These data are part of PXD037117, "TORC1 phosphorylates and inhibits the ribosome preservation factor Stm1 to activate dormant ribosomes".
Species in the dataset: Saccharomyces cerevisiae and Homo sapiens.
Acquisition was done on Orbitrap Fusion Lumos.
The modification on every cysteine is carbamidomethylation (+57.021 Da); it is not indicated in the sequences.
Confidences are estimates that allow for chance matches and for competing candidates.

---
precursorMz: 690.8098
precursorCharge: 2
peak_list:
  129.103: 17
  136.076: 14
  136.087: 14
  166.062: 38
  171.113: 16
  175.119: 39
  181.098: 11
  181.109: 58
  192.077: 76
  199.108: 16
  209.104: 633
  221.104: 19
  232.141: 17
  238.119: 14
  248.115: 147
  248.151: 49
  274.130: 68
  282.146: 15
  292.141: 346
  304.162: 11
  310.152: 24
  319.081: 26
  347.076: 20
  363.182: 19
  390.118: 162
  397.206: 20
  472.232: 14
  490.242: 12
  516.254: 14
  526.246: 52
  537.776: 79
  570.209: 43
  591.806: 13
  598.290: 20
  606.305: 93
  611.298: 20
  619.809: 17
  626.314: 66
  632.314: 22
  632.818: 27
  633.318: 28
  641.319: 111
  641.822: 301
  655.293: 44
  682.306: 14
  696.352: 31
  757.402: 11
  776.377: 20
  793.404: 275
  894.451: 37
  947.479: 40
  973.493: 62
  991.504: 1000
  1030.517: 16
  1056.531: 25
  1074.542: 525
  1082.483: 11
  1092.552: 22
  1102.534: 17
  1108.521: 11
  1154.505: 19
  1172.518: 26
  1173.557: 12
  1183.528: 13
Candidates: {"AHT[Phospho]PTPGIYMGR": 0.99}
Modifications: phosphorylation on T3; Theoretical neutral mass: 1379.6057 Da; Precursor mass error: -0.5 ppm; Share of listed intensity explained: 80%; Bonds covered: 10 of 11; Order taken from the database: G7-I8
Peak labels: {"175.119": "y1", "232.141": "y2", "363.182": "y3", "526.246": "y4", "696.352": "y6", "793.404": "y7", "397.206": "y7++", "894.451": "y8", "991.504": "y9", "1172.518": "y10", "655.293": "y11++", "209.104": "b2", "390.118": "b3", "776.377": "y7-NH3", "973.493": "y9-H2O", "1074.542": "y10-H3PO4", "1154.505": "y10-H2O", "537.776": "y10-H3PO4++", "606.305": "y11-H3PO4++", "292.141": "b3-H3PO4", "490.242": "b5-H3PO4", "570.209": "b5-H2O", "757.402": "b8-H3PO4", "1108.521": "b11-H3PO4", "181.109": "a2", "641.822": "p-H3PO4++", "171.113": "int(GI)", "181.098": "int(PT-H2O)", "199.108": "int(PT)", "319.081": "int(HT[Phospho])", "136.076": "immonium Y"}